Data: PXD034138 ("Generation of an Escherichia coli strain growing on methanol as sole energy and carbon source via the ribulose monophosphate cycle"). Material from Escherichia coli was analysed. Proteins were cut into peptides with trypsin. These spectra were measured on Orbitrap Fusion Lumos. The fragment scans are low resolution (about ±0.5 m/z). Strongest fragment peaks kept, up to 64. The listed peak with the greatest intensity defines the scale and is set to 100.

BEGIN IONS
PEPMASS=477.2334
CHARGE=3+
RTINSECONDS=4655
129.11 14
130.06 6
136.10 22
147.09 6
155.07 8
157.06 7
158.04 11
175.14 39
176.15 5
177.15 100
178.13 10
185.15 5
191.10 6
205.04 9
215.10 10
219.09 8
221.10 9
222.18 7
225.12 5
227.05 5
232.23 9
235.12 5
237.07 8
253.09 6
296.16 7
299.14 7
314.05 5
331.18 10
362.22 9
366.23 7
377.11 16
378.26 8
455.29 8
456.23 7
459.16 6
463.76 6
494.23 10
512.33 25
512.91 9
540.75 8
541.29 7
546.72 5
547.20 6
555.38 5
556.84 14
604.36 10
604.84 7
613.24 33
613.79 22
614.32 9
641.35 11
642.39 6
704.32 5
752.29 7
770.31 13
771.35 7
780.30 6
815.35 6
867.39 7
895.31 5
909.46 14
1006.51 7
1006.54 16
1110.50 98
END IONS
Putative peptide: GFDSPREFYVGR
Estimated confidence: secure
Molecular formula: C65H92N18O19
Calculated monoisotopic mass: 1428.6786 Da
Precursor mass error: -0.2 ppm
Observed mass: 1428.678 Da
Order not fixed by the main ion series: G1-F2
Ions assigned: 175.14 [y1], 232.23 [y2], 331.18 [y3], 494.23 [y4], 641.35 [y5], 770.31 [y6], 463.76 [y7(2+)], 512.33 [y8(2+)], 1110.50 [y9], 613.24 [y10(2+)], 205.04 [b2], 157.06 [y1-H2O], 158.04 [y1-NH3], 215.10 [y2-NH3], 752.29 [y6-H2O], 909.46 [y7-NH3], 1006.51 [y8-NH3], 546.72 [y9-H2O(2+)], 604.36 [y10-H2O(2+)], 541.29 [b9-H2O(2+)], 177.15 [a2], 377.11 [y6-NH3(2+) or y6-H2O(2+)], 136.10 [imm(Y)], 642.39 [y5+i]